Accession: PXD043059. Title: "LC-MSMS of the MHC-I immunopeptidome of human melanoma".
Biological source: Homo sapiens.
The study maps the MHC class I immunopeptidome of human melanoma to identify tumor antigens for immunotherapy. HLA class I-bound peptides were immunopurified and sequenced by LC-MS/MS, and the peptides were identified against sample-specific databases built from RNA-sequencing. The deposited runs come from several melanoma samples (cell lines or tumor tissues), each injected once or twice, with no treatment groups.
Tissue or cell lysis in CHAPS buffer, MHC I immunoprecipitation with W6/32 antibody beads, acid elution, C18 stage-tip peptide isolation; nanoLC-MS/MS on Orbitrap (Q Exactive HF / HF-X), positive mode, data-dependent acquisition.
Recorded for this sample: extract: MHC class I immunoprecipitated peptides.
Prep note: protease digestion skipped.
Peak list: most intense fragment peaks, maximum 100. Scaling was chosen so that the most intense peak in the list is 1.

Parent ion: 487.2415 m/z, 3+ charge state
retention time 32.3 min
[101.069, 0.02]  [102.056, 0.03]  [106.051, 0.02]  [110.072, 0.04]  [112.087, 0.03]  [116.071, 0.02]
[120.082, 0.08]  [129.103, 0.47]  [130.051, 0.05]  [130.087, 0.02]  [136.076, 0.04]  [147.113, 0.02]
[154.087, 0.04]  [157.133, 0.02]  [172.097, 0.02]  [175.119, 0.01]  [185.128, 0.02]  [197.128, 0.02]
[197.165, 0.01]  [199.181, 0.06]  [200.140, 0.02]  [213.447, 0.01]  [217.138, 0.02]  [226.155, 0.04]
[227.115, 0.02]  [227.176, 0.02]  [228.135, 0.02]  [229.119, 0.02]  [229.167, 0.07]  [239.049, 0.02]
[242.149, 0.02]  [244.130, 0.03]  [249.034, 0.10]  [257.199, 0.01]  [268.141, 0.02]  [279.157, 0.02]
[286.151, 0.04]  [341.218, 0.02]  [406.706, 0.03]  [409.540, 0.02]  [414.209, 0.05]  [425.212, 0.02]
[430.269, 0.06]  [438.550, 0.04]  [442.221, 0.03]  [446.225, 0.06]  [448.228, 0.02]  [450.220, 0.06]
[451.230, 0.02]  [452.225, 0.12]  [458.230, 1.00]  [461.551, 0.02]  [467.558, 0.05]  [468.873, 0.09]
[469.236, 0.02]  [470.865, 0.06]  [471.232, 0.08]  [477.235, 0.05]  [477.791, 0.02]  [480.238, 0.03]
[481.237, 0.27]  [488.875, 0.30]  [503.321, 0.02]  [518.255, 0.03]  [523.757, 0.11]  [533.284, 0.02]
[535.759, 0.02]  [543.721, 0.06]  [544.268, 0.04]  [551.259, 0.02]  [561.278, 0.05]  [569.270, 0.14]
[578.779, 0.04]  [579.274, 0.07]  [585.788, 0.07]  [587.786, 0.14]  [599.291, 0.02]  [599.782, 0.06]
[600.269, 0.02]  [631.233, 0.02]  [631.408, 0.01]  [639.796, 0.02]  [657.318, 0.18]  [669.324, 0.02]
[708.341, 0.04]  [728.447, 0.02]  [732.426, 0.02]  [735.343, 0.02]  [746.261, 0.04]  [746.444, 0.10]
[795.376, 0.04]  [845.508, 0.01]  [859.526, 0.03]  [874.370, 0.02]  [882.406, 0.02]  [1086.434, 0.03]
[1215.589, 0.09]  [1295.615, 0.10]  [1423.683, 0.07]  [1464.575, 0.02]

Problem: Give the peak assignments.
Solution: [(106.05, "y_1 +S"), (425.21, "y_3 +YR"), (569.27, "y_5 +SG"), (406.71, "y_7^2+ +SR"), (450.22, "y_8^2+ +S"), (523.76, "y_9^2+ +F"), (587.79, "y_10^2+ +Q"), (130.05, "b_1 +[Acetyl]-S"), (286.15, "b_2 +R"), (414.21, "b_3 +Q"), (561.28, "b_4 +F"), (735.34, "b_6 +SS"), (446.23, "b_7^2+ +R"), (518.26, "b_9^2+ +SG"), (599.78, "b_10^2+ +Y"), (551.26, "y_5-H2O"), (708.34, "y_6-NH3"), (795.38, "y_7-NH3"), (882.41, "y_8-NH3"), (578.78, "y_10-H2O^2+"), (579.27, "y_10-NH3^2+"), (657.32, "y_11-NH3^2+"), (268.14, "b_2-H2O"), (669.32, "b_11-NH3^2+"), (102.06, "a_1"), (533.28, "a_4"), (481.24, "prec-H2O^3+"), (112.09, "imm. R-NH3"), (120.08, "imm. F"), (136.08, "imm. Y")]

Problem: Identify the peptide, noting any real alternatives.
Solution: {"[Acetyl]-SRQFSSRSGYRS": "99%"}

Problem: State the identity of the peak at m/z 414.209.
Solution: At m/z 414.209: b_3, corresponding to the first 3 residues (SRQ), charge 1+.

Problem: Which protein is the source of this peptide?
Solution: Keratin, type II cytoskeletal 1 (KRT1, P04264), residues 2 to 13.

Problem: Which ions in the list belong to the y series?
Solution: y1, y3, y5, y7, y8, y9 and y10.